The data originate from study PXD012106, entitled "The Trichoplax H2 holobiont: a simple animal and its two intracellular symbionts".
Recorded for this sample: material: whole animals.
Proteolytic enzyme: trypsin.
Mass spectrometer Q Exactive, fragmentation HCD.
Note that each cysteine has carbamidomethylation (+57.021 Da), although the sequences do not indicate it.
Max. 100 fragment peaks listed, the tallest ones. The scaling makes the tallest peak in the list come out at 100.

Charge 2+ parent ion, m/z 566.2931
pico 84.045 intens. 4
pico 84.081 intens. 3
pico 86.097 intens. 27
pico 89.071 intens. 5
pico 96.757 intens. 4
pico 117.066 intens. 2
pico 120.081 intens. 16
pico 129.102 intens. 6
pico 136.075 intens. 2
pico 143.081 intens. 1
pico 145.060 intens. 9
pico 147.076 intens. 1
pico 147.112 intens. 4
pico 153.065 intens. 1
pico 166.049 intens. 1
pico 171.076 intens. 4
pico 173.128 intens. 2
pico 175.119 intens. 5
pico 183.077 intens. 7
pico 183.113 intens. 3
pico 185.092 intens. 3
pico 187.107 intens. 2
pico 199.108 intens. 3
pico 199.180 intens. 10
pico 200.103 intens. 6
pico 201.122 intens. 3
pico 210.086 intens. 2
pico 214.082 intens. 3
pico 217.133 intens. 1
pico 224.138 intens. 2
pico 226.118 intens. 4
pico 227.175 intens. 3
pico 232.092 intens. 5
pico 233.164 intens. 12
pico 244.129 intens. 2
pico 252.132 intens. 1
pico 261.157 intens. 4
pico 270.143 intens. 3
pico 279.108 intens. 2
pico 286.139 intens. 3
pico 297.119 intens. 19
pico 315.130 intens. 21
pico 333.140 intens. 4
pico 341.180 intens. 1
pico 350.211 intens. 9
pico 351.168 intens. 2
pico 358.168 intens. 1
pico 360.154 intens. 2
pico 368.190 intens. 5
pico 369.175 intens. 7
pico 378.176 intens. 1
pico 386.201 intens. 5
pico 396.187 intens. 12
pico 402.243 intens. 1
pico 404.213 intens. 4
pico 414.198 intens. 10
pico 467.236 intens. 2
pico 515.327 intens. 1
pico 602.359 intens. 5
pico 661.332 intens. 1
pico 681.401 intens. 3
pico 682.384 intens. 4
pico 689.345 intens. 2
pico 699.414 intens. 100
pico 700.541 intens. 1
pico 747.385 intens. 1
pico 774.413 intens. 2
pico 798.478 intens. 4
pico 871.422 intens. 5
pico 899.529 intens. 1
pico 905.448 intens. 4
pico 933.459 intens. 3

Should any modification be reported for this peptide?
No.

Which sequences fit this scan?
1. FIDERLPNQ | strong

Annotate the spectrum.
m/z 147.076: y(1)
m/z 358.168: y(3)
m/z 871.422: y(7)
m/z 261.157: b(2)
m/z 661.332: b(5)
m/z 774.413: b(6)
m/z 233.164: a(2)
m/z 84.045: imm(E-H2O)
m/z 86.097: imm(L/I)
m/z 120.081: imm(F)
Further peaks fit a co-eluting peptide: SGSTVPSILNR/2 at m/z 565.81, with b(2) 145.060, y(1) 175.119, b(3) 232.092, b(4) 333.140, y(3) 402.243, y(4) 515.327, y(5) 602.359, y(6) 699.414, y(7) 798.478, y(8) 899.529